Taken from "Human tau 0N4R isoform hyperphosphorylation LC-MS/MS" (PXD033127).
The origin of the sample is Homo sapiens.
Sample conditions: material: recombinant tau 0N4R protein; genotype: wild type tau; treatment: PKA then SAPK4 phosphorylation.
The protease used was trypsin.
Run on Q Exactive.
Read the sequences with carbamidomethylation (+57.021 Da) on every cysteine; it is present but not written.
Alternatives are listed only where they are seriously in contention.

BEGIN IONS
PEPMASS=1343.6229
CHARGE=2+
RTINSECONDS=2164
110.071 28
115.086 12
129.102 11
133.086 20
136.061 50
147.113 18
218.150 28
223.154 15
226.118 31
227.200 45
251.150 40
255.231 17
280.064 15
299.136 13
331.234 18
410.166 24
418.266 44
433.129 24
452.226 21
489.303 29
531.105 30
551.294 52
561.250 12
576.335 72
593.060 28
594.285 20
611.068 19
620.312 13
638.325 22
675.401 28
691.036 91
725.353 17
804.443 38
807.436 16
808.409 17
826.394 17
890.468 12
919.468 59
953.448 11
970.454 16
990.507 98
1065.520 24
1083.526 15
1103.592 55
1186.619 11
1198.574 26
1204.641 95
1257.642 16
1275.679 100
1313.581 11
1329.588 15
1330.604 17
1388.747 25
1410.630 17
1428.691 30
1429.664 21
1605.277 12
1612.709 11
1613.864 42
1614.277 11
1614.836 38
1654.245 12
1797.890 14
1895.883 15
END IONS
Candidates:
  STGSIDMVDS(ph)PQLATLADEVSASLAK [0.98]
Elemental formula: C109H185N28O46PS
Theoretical neutral mass: 2685.2456 Da
Precursor mass error: -5.3 ppm
Bonds covered: 17 of 25
Organism: Homo sapiens
Neutral mass: 2685.231 Da
Peak annotations:
- 129.10: y1-18
- 147.11: y1
- 218.15: y2
- 226.12: int(PQ)
- 331.23: y3
- 418.27: y4
- 489.30: y5
- 561.25: b6
- 576.34: y6
- 675.40: y7
- 804.44: y8
- 807.44: y16^2+
- 919.47: y9
- 990.51: y10
- 1103.59: y11
- 1186.62: y12-18
- 1204.64: y12
- 1275.68: y13
- 1388.75: y14
- 1613.86: y16
- 1895.88: y18